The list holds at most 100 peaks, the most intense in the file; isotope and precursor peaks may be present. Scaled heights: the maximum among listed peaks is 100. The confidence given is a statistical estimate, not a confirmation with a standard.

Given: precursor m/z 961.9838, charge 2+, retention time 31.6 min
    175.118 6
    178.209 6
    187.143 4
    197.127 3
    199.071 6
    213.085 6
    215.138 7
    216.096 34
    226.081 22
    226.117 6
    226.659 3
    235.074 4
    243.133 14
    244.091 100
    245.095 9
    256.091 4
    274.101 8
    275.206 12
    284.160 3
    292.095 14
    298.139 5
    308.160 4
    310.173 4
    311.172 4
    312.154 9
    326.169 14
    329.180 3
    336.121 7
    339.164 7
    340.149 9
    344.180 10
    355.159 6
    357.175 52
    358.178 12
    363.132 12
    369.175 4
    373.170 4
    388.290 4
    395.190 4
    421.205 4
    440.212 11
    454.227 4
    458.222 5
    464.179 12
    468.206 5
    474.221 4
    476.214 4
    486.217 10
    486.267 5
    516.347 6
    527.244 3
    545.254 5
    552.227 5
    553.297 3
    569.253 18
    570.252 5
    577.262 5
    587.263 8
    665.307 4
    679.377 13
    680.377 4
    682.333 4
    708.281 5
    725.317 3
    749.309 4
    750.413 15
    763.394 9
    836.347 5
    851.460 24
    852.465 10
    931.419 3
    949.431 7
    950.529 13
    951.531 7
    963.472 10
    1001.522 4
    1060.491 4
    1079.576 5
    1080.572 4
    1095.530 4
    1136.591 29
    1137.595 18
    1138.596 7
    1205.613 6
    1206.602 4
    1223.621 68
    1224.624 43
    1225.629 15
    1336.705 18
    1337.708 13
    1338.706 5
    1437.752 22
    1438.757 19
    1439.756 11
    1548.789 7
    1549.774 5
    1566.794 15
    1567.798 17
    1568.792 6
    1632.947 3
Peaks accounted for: y2 275.206, y3 388.290, y4 516.347, y5 679.377, y6 750.413, y7 851.460, y8 950.529, y9 1079.576, y10 1136.591, y11 1223.621, y12 1336.705, y13 1437.752, y14 1566.794, b2 244.091, b3 357.175, b4 486.217, b5 587.263, y11-H2O 1205.613, y11-NH3 1206.602, y14-H2O 1548.789, b2-H2O 226.081, b3-H2O 339.164, b3-NH3 340.149, b4-H2O 468.206, b5-H2O 569.253, b6-H2O 682.333, a2 216.096, a3 329.180, a4 458.222, int TI-CO 187.143, int TI-H2O 197.127, int TI 215.138, int AM(diox) 235.074, int EI 243.133, int SGE-H2O 256.091, int SGE 274.101, int M(diox)Q 292.095, int IET-H2O 326.169, int TAM(diox) 336.121, int IET 344.180, int AM(diox)Q 363.132, int SGEV 373.170, int TAM(diox)Q 464.179, int AM(diox)QI 476.214, b2 13C 245.095, b3 13C 358.178, b5-H2O 13C 570.252, y5 13C 680.377, y7 13C 852.465, y8 13C 951.531, y9 13C 1080.572, y10 13C 1137.595, y10 13C2 1138.596, y11 13C 1224.624, y11 13C2 1225.629, y12 13C 1337.708, y12 13C2 1338.706, y13 13C 1438.757, y13 13C2 1439.756, y14 13C 1567.798, y14 13C2 1568.792
Shortlist:
1) NEIETISGEVTAM(diox)QIKK | probable
Theoretical neutral mass: 1921.9667 Da; Bond coverage: 14 of 16; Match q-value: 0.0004; Protein match: Uncharacterized protein (Fjoh_0504, A5FMM2); Protein positions: 532-548; Species: Flavobacterium johnsoniae; Precursor neutral mass: 1921.953 Da

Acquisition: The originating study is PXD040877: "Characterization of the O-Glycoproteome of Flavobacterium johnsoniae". In terms of species, the sample is from Flavobacterium johnsoniae UW101. Proteolysis: trypsin. The instrument used was Orbitrap Fusion Lumos.